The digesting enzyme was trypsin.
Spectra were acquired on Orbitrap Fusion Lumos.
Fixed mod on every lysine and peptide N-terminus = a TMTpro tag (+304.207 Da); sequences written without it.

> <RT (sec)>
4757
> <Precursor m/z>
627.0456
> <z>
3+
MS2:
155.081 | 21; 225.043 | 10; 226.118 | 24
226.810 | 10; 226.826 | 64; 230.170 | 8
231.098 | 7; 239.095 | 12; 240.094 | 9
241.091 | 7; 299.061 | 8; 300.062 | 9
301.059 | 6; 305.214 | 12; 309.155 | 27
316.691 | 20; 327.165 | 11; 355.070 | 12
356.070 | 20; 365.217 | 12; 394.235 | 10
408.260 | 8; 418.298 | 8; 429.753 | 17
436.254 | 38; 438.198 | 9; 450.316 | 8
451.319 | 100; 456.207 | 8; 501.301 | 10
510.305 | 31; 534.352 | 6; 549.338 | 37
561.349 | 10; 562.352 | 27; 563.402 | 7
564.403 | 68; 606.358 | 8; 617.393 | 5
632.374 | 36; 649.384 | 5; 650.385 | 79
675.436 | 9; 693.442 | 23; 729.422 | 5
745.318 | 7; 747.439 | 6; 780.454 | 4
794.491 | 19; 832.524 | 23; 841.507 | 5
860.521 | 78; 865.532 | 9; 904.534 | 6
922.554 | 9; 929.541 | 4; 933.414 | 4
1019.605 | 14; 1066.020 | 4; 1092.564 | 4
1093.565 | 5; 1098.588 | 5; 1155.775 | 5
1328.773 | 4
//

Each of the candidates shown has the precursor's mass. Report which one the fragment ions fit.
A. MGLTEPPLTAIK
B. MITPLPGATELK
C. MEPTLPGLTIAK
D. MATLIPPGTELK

B

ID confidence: confident, 99%
Fragment matches: 155.081 -> int PG; 226.118 -> int PGA; 231.098 -> int TE; 305.214 -> whole tag; 327.165 -> int PGAT; 365.217 -> int PLPG; 408.260 -> a1; 436.254 -> b1; 451.319 -> y1; 456.207 -> int PGATE; 501.301 -> y7-H2O++; 510.305 -> y7++; 549.338 -> b2; 564.403 -> y2; 632.374 -> b3-H2O; 650.385 -> b3; 675.436 -> y3-H2O; 693.442 -> y3; 729.422 -> b4-H2O; 747.439 -> b4; 794.491 -> y4; 832.524 -> a5; 860.521 -> b5; 865.532 -> y5; 904.534 -> y6-H2O; 922.554 -> y6; 1019.605 -> y7